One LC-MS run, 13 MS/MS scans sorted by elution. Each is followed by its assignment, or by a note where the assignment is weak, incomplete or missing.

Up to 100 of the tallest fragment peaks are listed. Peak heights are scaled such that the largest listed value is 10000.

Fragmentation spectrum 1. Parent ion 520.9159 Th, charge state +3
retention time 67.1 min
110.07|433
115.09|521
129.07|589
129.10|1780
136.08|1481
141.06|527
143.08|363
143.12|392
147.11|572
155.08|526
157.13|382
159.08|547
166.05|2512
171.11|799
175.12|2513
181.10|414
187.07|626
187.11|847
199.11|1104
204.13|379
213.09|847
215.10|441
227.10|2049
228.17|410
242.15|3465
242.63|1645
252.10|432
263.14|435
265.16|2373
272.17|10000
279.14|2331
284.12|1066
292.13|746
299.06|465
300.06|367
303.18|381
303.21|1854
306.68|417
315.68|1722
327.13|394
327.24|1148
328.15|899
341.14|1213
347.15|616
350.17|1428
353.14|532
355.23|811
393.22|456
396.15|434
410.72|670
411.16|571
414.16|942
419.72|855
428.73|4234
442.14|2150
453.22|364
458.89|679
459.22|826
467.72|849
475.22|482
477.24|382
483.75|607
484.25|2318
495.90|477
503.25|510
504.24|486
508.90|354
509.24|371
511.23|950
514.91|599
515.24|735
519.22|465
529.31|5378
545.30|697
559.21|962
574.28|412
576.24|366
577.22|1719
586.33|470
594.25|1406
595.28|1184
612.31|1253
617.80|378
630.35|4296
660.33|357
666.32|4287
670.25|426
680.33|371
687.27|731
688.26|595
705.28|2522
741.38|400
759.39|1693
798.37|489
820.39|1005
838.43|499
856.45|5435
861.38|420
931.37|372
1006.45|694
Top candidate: GET[-18.0106]GSYQPETPEKR (prob. 80%); GE[-18.0106]TGSYQPETPEKR (prob. 5%)
Peak labels for the leading candidate: 136.08 immonium Y | 141.06 int T[-18.0106]G | 159.08 a2 | 171.11 int TP-CO | 175.12 y1 | 181.10 int TP-H2O | 187.07 b2 | 199.11 int TP | 213.09 int ET[-18.0106] | 227.10 int PE | 252.10 b3-H2O | 265.16 y4++ | 292.13 int YQ | 303.21 y2 | 306.68 y5-H2O++ | 315.68 y5++ | 327.13 b4 | 328.15 int PET | 396.15 b5-H2O | 414.16 b5 | 419.72 y7-H2O++ | 428.73 y7++ | 458.89 y12+++ | 459.22 y12+++ isotope | 483.75 y8-H2O++ | 484.25 y8-NH3++ | 514.91 parent-H2O+++ | 515.24 parent-H2O+++ isotope | 529.31 y4 | 559.21 b6-H2O | 574.28 y9++ | 577.22 b6 | 617.80 y10++ | 630.35 y5 | 687.27 b7-H2O | 688.26 b7-NH3 | 705.28 b7 | 741.38 y6-H2O | 759.39 y6 | 838.43 y7-H2O | 856.45 y7 | 931.37 b9

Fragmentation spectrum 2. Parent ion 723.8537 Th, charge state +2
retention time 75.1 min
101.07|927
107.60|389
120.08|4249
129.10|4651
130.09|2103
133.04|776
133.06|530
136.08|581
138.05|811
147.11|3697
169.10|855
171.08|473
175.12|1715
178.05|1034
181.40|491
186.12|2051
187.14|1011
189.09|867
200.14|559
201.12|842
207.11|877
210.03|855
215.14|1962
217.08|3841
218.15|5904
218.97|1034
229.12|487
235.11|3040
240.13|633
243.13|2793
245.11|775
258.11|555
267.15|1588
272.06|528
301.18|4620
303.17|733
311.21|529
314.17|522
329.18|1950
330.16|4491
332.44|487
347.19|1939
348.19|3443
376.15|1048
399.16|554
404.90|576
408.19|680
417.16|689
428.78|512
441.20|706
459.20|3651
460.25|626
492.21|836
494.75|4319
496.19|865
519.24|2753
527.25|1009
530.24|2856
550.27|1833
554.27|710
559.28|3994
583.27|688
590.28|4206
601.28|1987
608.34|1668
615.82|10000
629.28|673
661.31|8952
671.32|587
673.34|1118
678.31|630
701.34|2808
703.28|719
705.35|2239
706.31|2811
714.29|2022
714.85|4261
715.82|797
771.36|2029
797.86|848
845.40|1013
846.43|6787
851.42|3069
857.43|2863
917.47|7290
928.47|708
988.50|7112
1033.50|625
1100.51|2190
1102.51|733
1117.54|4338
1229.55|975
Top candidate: TDIEAAK[+57.0215]AAGDEAK (prob. 90%)
Peak labels: 129.10 y1-H2O | 130.09 y1-NH3 | 147.11 y1 | 189.09 a2 | 200.14 y2-H2O | 201.12 y2-NH3 | 215.14 int IE-CO | 217.08 b2 | 218.15 y2 | 229.12 int DI | 243.13 int IE | 314.17 int IEA | 329.18 y3-H2O | 330.16 b3 | 347.19 y3 | 441.20 b4-H2O | 459.20 b4 | 494.75 y10++ | 519.24 y5 | 530.24 b5 | 550.27 y11-H2O++ | 559.28 y11++ | 583.27 b6-H2O | 590.28 y6 | 601.28 b6 | 615.82 y12++ | 661.31 y7 | 673.34 y13++ | 714.85 parent-H2O++ | 846.43 y8 | 857.43 b8 | 917.47 y9 | 928.47 b9 | 988.50 y10 | 1100.51 b11 | 1117.54 y11 | 1229.55 b12

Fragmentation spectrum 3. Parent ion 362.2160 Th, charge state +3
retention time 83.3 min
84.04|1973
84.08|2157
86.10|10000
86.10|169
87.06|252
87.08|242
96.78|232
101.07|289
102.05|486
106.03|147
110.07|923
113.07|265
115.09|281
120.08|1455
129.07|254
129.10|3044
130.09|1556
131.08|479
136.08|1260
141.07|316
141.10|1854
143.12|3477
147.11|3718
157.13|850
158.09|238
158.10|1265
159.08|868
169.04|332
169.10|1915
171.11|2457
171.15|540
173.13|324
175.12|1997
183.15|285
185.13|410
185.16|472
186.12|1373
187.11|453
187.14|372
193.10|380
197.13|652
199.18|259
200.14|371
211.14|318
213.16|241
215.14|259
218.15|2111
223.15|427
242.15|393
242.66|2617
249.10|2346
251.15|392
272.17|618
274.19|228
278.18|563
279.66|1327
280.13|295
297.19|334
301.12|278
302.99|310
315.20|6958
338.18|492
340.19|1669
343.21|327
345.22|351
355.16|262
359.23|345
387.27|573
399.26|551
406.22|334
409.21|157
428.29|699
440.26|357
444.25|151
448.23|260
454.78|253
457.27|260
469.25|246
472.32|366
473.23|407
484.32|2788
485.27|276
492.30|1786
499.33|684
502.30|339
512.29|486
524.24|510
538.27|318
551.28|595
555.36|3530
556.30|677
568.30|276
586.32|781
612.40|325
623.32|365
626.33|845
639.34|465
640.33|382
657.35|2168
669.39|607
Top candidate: TGEK[+57.0215]IAIPAK (prob. 75%)
Peak labels: 84.04 immonium E-H2O | 84.08 immonium K-NH3 | 86.10 immonium L/I | 102.05 immonium E | 129.10 y1-H2O | 130.09 y1-NH3 | 131.08 a2 | 141.07 b2-H2O | 147.11 y1 | 158.10 y3++ | 159.08 b2 | 200.14 y2-H2O | 218.15 y2 | 297.19 y3-H2O | 315.20 y3 | 399.26 y7++ | 428.29 y4 | 454.78 y8-H2O++ | 473.23 b4 | 485.27 int GEK[+57.0215]I | 492.30 y9++ | 499.33 y5 | 568.30 b5-H2O | 586.32 b5 | 612.40 y6 | 639.34 b6-H2O | 640.33 b6-NH3 | 657.35 b6

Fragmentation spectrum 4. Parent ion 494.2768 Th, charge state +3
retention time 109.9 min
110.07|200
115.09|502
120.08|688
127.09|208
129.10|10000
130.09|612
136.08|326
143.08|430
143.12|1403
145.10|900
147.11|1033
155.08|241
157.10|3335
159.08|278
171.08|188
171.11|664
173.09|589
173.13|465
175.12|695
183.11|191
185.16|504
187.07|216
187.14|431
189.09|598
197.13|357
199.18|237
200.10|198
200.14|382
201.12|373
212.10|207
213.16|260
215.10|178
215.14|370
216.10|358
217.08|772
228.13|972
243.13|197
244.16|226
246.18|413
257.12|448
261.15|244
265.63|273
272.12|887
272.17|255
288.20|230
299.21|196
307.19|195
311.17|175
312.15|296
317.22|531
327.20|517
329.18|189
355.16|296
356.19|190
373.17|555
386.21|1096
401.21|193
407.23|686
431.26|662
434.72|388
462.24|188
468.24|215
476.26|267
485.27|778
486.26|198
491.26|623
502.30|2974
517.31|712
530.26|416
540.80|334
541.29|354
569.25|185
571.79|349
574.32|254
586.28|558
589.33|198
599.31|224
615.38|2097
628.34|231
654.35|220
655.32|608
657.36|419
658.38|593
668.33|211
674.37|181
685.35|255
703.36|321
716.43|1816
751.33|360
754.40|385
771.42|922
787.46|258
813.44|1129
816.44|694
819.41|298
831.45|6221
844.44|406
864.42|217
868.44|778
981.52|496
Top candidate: ATGGLVINVNSHAAR as its M+1 isotope (prob. 85%)
Peak labels: 110.07 immonium H | 145.10 a2 | 155.08 b2-H2O | 173.09 b2 | 175.12 y1 | 212.10 b3-H2O | 434.72 y8++ | 491.26 y9++ | 540.80 y10++ | 654.35 y13++ | 655.32 y6 | 754.40 y7 | 868.44 y8 | 981.52 y9

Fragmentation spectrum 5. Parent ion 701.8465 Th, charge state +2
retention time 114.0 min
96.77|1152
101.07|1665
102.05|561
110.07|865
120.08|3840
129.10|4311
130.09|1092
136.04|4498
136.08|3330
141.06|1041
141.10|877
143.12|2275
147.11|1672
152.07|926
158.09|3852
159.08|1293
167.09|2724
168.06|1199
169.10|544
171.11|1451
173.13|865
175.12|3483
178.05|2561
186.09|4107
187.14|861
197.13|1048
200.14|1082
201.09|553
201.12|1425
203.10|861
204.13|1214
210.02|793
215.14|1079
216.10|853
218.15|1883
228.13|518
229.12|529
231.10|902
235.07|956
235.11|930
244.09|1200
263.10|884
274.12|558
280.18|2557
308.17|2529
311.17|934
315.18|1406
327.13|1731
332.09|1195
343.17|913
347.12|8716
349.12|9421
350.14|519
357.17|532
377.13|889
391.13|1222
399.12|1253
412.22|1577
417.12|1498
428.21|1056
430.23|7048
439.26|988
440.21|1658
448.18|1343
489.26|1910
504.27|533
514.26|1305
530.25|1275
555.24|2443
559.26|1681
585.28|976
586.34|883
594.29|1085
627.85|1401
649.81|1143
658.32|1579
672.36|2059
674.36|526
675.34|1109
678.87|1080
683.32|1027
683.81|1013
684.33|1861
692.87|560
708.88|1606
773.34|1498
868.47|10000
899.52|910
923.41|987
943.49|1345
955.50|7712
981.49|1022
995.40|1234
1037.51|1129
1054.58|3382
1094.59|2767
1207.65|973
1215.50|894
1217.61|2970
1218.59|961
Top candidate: NAM[+31.9898]VSPVLEPDAK (prob. 90%)
Peak labels: 102.05 immonium E | 129.10 y1-H2O | 130.09 y1-NH3 | 147.11 y1 | 158.09 a2 | 186.09 b2 | 200.14 y2-H2O | 201.12 y2-NH3 | 218.15 y2 | 332.09 b3-NH3 | 349.12 b3 | 350.14 int M[+31.9898]VS | 412.22 y4-H2O | 430.23 y4 | 439.26 int PVLE | 448.18 b4 | 559.26 y5 | 672.36 y6 | 868.47 y8 | 955.50 y9 | 1054.58 y10 | 1217.61 y11

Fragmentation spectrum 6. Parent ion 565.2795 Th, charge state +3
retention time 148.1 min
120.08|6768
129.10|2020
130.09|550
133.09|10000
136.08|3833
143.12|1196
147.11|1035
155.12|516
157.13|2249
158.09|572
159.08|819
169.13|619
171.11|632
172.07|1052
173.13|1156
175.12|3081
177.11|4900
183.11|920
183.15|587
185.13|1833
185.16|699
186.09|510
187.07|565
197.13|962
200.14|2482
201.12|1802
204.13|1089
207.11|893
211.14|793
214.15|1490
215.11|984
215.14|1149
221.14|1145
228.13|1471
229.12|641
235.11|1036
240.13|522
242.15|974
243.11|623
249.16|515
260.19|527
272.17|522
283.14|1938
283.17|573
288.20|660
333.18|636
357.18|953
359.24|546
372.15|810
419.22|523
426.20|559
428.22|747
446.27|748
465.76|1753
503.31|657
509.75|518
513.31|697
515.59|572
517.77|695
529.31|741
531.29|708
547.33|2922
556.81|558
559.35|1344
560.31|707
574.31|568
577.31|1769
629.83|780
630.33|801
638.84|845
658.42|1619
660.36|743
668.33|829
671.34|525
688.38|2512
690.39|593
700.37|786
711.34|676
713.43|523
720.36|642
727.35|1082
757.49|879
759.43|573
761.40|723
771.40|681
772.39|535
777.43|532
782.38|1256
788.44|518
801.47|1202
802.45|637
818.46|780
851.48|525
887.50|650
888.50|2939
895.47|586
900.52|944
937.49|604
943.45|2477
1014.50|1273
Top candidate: VEQVTNDESIAM[+15.9949]ALR as its M+2 isotope (prob. 85%); VEQVTN[+0.9840]DESIAM[+15.9949]ALR as its M+1 isotope (prob. 5%)
Peak labels for the leading candidate: 158.09 y1-NH3 | 175.12 y1 | 201.12 a2 | 229.12 b2 | 288.20 y2 | 357.18 b3 | 359.24 y3 | 513.31 y5-CH4SO | 577.31 y5 | 668.33 y12++ | 671.34 b6 | 690.39 y6 | 713.43 y7-CH4SO | 777.43 y7

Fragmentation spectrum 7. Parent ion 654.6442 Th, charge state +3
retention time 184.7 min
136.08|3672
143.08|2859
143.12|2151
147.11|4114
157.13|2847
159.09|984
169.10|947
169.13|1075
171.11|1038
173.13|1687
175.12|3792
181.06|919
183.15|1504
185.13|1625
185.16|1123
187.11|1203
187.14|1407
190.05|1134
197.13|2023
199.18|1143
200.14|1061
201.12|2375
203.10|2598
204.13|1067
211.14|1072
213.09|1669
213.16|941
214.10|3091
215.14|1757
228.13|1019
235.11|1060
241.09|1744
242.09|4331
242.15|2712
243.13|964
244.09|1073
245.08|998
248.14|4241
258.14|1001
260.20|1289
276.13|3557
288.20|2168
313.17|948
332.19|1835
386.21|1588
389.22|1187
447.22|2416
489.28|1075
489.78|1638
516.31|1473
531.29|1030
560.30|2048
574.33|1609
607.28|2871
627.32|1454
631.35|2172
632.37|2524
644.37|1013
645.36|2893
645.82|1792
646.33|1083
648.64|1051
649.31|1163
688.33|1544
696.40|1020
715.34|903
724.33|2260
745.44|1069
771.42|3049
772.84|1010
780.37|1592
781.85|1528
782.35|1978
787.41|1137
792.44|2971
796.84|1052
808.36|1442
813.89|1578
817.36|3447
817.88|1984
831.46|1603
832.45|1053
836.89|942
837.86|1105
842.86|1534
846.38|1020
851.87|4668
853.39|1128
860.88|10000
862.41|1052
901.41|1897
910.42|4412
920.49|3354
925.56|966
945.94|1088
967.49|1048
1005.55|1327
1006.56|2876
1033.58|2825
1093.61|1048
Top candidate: no reliable match

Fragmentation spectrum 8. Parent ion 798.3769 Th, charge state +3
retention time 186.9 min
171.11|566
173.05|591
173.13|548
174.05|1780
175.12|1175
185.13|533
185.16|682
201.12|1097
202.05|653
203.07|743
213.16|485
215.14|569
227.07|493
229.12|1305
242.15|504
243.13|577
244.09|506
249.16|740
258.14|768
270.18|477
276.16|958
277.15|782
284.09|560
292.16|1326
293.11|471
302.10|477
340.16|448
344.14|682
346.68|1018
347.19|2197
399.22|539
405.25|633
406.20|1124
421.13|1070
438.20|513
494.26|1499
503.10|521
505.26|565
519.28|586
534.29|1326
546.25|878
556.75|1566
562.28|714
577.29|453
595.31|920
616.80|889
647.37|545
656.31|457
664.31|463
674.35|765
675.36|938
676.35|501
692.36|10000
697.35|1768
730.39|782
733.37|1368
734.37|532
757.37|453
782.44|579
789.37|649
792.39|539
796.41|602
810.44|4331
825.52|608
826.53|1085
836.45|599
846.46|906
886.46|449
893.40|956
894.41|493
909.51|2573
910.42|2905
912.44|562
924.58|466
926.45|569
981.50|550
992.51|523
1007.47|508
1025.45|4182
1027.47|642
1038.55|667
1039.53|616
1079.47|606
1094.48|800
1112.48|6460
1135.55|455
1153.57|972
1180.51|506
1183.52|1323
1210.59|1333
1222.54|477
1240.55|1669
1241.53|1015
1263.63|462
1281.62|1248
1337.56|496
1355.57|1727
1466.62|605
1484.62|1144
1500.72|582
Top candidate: YKIEYIVEDGASDW[+31.9898]PTFAEK (prob. 90%)
Peak labels: 173.05 int DG | 185.16 int IV-CO | 201.12 int VE-CO | 203.07 int SD | 213.16 int IV | 215.14 int IE-CO | 229.12 int VE | 243.13 int IE | 244.09 int DGA | 249.16 int YI-CO | 258.14 y2-H2O | 276.16 y2 | 277.15 int YI | 284.09 int EDG-H2O | 292.16 b2 | 293.11 int EY | 302.10 int EDG | 344.14 int VED | 346.68 y6++ | 347.19 y3 | 405.25 b3 | 406.20 int IEY | 421.13 int SDW[+31.9898] | 494.26 y4 | 505.26 int EYIV | 519.28 int IEYI | 534.29 b4 | 546.25 int PTFAE | 556.75 y9++ | 577.29 b9++ | 595.31 y5 | 674.35 y6-H2O | 692.36 y6 | 697.35 b5 | 782.44 a6 | 810.44 b6 | 893.40 y7-NH3 | 909.51 b7 | 1025.45 y8 | 1038.55 b8 | 1094.48 y9-H2O | 1112.48 y9 | 1135.55 b9-H2O | 1153.57 b9 | 1183.52 y10 | 1210.59 b10 | 1222.54 y11-H2O | 1240.55 y11 | 1263.63 b11-H2O | 1281.62 b11 | 1337.56 y12-H2O | 1355.57 y12 | 1484.62 y13

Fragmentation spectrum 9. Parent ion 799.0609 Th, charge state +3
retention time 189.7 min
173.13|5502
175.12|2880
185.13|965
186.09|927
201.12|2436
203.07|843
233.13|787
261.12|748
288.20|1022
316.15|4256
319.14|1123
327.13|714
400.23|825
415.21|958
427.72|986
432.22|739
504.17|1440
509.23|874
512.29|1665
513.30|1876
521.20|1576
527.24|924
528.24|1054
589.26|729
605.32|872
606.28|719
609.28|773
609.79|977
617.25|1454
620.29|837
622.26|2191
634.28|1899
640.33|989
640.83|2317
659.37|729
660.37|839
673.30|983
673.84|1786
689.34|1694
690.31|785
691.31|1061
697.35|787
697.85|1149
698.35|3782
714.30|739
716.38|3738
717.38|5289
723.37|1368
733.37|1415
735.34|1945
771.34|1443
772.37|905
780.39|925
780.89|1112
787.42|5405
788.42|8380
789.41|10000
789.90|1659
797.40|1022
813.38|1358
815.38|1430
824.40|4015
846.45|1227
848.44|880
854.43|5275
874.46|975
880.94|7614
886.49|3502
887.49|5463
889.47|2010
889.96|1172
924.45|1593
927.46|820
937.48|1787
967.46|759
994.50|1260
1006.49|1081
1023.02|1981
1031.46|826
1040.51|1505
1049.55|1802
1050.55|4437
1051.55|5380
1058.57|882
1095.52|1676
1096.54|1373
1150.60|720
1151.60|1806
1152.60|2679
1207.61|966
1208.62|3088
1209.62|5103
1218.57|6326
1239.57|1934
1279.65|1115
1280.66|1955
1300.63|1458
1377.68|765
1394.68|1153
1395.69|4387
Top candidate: SDFGNIISDVKPDGTLITAC[+57.0215]DR as its M+1 isotope (prob. 99%)
Peak labels: 175.12 y1 | 203.07 b2 | 316.15 int ISD | 319.14 int FGN | 415.21 int ISDV | 432.22 int FGNI | 504.17 b5-NH3 | 521.20 b5 | 606.28 a6 | 609.79 y11++ | 617.25 b6-NH3 | 622.26 y5 | 634.28 b6 | 673.84 y12++ | 723.37 y13++ | 735.34 y6 | 772.37 y14-NH3++ | 780.89 y14++ | 824.40 y15++ | 848.44 y7 | 880.94 y16++ | 937.48 b18++ | 994.50 y18++ | 1006.49 y9 | 1023.02 y19++ | 1031.46 b10-NH3 | 1096.54 y20++ | 1218.57 y11

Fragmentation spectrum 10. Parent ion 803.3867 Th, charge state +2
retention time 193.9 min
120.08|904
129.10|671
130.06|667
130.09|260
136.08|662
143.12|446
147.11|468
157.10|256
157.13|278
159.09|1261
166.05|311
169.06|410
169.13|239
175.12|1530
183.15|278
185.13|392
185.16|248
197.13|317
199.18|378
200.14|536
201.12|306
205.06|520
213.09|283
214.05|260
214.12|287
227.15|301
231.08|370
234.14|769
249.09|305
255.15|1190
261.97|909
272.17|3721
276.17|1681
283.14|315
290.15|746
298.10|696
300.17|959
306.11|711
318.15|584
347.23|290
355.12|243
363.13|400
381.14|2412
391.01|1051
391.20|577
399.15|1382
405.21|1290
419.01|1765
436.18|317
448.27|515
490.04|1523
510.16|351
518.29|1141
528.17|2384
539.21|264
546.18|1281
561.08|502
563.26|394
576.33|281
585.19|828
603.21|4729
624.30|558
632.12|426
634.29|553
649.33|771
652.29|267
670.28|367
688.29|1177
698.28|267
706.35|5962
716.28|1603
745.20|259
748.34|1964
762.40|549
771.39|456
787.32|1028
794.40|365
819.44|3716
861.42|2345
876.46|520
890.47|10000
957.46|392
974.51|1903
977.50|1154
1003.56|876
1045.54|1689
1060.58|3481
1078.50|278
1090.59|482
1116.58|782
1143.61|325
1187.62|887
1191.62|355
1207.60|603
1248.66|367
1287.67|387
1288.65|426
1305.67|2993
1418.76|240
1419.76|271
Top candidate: AN[-17.0265]ETM[+15.9949]GIALGMIETR (prob. 70%)
Peak labels: 157.13 int IA-CO | 169.06 b2 | 175.12 y1 | 185.13 int IA | 205.06 int M[+15.9949]G | 231.08 int TM[+15.9949]-H2O | 249.09 int TM[+15.9949] | 276.17 y2 | 298.10 b3 | 306.11 int TM[+15.9949]G | 318.15 int M[+15.9949]GI | 381.14 b4-H2O | 399.15 b4 | 405.21 y3 | 518.29 y4 | 528.17 b5-H2O | 539.21 b6-CH4SO | 546.18 b5 | 585.19 b6-H2O | 603.21 b6 | 649.33 y5 | 652.29 b7-CH4SO | 698.28 b7-H2O | 706.35 y6 | 716.28 b7 | 787.32 b8 | 819.44 y7 | 890.47 y8 | 1003.56 y9 | 1060.58 y10 | 1143.61 y11-CH4SO | 1207.60 y11

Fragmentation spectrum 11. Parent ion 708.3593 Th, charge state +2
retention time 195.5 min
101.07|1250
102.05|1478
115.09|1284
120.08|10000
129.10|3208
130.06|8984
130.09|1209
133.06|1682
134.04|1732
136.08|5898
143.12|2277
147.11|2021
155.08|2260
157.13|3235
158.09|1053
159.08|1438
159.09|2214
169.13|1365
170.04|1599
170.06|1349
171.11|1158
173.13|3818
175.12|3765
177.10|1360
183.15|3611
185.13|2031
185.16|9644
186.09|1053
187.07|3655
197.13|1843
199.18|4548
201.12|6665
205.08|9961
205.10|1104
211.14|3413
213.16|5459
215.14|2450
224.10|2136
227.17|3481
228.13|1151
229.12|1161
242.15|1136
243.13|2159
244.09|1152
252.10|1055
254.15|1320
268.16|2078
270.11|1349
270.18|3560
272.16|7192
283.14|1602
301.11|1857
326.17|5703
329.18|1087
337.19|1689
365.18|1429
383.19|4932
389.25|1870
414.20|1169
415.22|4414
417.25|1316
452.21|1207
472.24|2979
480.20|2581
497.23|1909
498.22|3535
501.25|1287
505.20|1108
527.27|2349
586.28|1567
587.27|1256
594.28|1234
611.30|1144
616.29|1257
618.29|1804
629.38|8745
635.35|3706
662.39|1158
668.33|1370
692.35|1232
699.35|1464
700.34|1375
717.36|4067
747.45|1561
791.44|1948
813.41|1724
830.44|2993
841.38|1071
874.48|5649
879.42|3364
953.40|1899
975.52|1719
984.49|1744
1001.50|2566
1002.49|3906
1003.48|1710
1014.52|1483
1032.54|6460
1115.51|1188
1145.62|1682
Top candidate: VIGFN[+0.9840]GQINGPLDA (prob. 95%)
Peak labels: 101.07 immonium Q | 120.08 immonium F | 185.16 a2 | 187.07 y2-H2O | 205.08 y2 | 213.16 b2 | 268.16 int GPL | 270.18 b3 | 301.11 int N[+0.9840]GQ | 326.17 int PLD | 383.19 int GPLD | 389.25 a4 | 414.20 int N[+0.9840]GQI | 415.22 y4 | 417.25 b4 | 472.24 y5 | 586.28 y6 | 699.35 parent-H2O++ | 717.36 b7 | 813.41 b8-NH3 | 830.44 b8 | 1001.50 b10

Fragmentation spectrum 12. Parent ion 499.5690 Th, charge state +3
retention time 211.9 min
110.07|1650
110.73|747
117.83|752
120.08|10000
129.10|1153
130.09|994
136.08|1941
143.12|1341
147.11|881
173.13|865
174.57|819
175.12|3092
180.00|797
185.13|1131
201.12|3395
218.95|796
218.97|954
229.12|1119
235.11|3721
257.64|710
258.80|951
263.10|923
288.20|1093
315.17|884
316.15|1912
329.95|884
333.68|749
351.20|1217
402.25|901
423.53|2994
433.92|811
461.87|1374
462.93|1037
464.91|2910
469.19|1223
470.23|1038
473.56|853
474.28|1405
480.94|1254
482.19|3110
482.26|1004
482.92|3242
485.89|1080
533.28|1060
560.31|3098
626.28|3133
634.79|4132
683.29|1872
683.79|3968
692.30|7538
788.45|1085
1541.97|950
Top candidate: IDAEELLDSAINR with a calcium ion in place of two protons (+37.947 Da) (unlocalised) (prob. 90%)
Peak labels: 175.12 y1 | 201.12 a2 | 229.12 b2 | 402.25 y3 | 423.53 y11+++ | 461.87 y12+++ | 470.23 y8++ | 560.31 y5 | 634.79 y11++ | 683.29 y12-H2O++ | 683.79 y12-NH3++ | 692.30 y12++

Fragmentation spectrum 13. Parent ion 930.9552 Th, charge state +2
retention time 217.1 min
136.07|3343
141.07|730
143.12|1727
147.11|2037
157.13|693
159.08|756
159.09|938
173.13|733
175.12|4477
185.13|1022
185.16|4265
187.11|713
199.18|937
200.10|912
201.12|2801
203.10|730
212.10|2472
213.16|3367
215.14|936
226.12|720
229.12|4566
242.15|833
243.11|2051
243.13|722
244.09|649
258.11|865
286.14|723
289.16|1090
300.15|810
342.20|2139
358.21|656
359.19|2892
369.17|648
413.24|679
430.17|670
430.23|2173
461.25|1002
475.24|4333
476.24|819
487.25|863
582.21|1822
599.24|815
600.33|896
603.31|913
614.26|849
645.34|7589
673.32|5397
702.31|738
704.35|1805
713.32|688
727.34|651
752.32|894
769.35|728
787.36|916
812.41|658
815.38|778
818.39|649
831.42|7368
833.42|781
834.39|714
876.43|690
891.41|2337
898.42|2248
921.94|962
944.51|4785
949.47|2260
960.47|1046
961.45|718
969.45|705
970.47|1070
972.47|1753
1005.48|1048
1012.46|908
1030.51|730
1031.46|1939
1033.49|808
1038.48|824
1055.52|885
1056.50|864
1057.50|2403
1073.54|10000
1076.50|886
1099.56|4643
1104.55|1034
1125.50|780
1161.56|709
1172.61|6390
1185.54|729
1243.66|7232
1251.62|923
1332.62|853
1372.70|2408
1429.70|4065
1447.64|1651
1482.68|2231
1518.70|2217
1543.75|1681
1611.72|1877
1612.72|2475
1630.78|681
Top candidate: GTASNGEAVELWGLWNR as its M+1 isotope (prob. 99%)
Peak labels: 141.07 b2-H2O | 159.08 b2 | 159.09 immonium W | 175.12 y1 | 212.10 b3-H2O | 258.11 int GEA | 289.16 y2 | 300.15 int EAV | 342.20 int VEL | 413.24 int AVEL | 475.24 y3 | 599.24 b7-H2O | 645.34 y5 | 769.35 b9-H2O | 787.36 b9 | 831.42 y6 | 921.94 parent-NH3++ | 944.51 y7 | 1012.46 b11-NH3 | 1055.52 y8-H2O | 1073.54 y8 | 1172.61 y9 | 1243.66 y10 | 1372.70 y11 | 1429.70 y12 | 1543.75 y13 | 1630.78 y14

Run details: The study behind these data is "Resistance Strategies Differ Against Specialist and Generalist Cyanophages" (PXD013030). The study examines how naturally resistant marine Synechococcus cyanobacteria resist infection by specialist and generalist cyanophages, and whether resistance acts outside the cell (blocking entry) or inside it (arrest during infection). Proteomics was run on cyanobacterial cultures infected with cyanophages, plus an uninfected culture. Digested with trypsin. Tandem mass spectra were obtained on Q Exactive by means of HCD fragmentation.